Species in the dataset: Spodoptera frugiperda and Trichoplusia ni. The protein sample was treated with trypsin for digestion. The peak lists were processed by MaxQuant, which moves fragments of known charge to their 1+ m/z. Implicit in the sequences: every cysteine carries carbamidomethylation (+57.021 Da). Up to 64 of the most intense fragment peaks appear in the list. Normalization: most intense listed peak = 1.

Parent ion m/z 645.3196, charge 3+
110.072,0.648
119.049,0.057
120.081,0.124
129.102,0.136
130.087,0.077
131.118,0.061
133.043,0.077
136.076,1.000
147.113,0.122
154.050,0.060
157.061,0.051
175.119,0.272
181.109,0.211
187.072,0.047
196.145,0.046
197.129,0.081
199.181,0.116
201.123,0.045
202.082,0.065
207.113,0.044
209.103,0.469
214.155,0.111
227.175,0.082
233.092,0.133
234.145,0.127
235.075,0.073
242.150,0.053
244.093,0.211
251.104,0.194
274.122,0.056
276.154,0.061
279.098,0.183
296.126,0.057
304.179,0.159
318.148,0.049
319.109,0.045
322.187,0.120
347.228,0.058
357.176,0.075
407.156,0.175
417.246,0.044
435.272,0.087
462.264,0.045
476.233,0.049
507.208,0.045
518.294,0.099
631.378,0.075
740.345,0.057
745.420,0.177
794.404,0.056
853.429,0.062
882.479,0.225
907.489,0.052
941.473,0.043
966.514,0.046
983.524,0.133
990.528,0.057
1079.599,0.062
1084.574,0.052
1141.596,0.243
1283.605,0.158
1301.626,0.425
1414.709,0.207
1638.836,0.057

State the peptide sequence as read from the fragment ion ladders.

The precursor ion at m/z 645.3196 carries charge 3+, so its neutral mass is 1932.937 Da.

y series, C-terminal residue first, counted from water plus a proton (19.018):
y1 175.119: +156.101 = R
y3 417.246: +242.127 = a gap that could be E + L/I, or K + N
y4 518.294: +101.048 = T
y5 631.378: +113.084 = L/I
y6 745.420: +114.042 = N
y7 882.479: +137.059 = H
y8 983.524: +101.045 = T
y9 1084.574: +101.050 = T
y10 1141.596: +57.022 = G
y11 1301.626: +160.030 = C(+57.02)
y12 1414.709: +113.083 = L/I
Last y ion to MH+: 519.24 = an unresolved gap

b series, reading in from the N-terminus, initial value a proton (1.007):
b2 279.098: +278.091 = a gap that could be D + Y, or F + M, or M + M(+15.99)
b3 407.156: +128.058 = Q

From b 407.156, y 1414.709 and the neutral mass: 113.09 = L/I

So far the sequence reads {278.091}QLLCGTTHNLT{242.127}R, with masses in place of the unread parts. I and L are not distinguished.

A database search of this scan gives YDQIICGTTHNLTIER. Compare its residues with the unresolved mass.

Gap 278.091 -> YD (278.090)
Gap 242.127 -> IE (242.127)
Peptide mass: 1932.936 Da (calculated).

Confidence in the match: firm, 99%
Marked peaks:
136.076 imm Y
110.072 imm H
1301.626 y11
175.119 y1
1141.596 y10
882.479 y7
244.093 internal DQ
1414.709 y12
251.104 a2
279.098 b2
745.420 y6
407.156 b3
1283.605 y11-H2O
983.524 y8
199.181 internal II-CO
214.155 internal QI-CO
518.294 y4
227.175 internal II
133.043 imm C(cam)
357.176 internal DQI
631.378 y5
1638.836 y14-NH3
274.122 internal IC
242.150 internal QI
1084.574 y9
319.109 internal CGT
417.246 y3